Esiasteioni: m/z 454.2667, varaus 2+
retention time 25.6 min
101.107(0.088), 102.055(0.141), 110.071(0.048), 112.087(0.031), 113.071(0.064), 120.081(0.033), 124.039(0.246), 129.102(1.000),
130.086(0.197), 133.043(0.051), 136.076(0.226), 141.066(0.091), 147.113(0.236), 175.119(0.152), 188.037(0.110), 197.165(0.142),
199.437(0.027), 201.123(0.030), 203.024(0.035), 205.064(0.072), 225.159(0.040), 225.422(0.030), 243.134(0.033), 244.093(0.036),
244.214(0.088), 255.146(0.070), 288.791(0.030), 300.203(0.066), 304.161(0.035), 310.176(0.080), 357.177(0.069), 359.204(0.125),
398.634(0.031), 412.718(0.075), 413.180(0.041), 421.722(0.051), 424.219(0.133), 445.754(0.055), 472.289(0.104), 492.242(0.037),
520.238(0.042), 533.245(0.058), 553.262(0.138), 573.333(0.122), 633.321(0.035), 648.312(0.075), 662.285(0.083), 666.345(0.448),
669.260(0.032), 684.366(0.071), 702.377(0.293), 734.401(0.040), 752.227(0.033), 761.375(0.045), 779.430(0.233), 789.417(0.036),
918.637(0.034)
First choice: KIIENYK
Assignment confidence: confident, 99%
Modifications: none | Chemical formula: C42H70N10O12 | Calculated monoisotopic mass: 906.5175 Da | Precursor error: +1.5 ppm | Cleavages seen: 6 of 6 | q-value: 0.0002 | Protein's organism: Entamoeba histolytica | Neutral mass: 906.519 Da
Labelled peaks: {"a1": 101.11, "E immonium": 102.06, "y1-H2O": 129.10, "y1-NH3": 130.09, "Y immonium": 136.08, "y1": 147.11, "b2-NH3": 225.16, "y2": 310.18, "IEN internal": 357.18, "y3": 424.22, "parent-NH3(2+)": 445.75, "IENY internal": 520.24, "y4": 553.26, "y5": 666.35, "y6": 779.43}
Apparently also in the isolation window: GM[Oxidation]ETLSPR [z=2] - y1 175.12, b2 205.06, y3 359.20, y4 472.29, y5 573.33, y6 702.38

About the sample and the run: Sample organism: Entamoeba histolytica HM-1:IMSS. The sample: strain: HM-1:IMSS; material: trophozoites; genotype: HA-EhRacM overexpression; treatment: DSP crosslinking; medium: BIS medium; extract: anti-HA co-immunoprecipitation eluate. Cleaved with trypsin. Recorded on Orbitrap Fusion Lumos.